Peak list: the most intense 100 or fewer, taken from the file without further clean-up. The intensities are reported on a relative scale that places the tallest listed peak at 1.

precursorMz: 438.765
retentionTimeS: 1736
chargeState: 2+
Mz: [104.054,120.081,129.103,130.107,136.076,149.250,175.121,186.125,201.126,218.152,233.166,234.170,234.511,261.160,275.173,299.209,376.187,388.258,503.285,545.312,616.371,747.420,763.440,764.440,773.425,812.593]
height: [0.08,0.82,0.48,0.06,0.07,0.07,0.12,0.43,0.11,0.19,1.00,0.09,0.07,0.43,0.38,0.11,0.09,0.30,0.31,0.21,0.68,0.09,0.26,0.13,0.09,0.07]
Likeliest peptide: LFLDIGKA
Confidence in the match: confident
PTMs: none; Elemental formula: C42H69N9O11; Monoisotopic mass: 875.5117 Da; Backbone bonds with an ion: 6 of 7; Protein match: HTH domain protein (DEACI_1286, A0A8S0WIM2); Position in protein: 204-211; Protein's organism: Acididesulfobacillus acetoxydans; Order not shown by the fragments: K7-A8
Marked peaks: 218.152 y(2), 275.173 y(3), 388.258 y(4), 503.285 y(5), 616.371 y(6), 763.440 y(7), 261.160 b(2), 201.126 y(2)-NH3, 233.166 a(2), 186.125 internal GK, 299.209 internal IGK, 376.187 internal FLD, 120.081 F immonium, 234.170 a(2) 13C, 764.440 y(7) 13C

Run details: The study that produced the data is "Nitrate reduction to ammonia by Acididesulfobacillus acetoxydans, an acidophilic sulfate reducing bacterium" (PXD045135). Biological source: Acididesulfobacillus acetoxydans. Sample details: strain: DSM 29876; material: cells; medium: anoxic basal medium with glycerol and yeast extract; time: mid-exponential phase; treatment: nitrate as electron acceptor (20 mM nitrate). Proteins were digested with trypsin. Instrument: Orbitrap Exploris 480, HCD.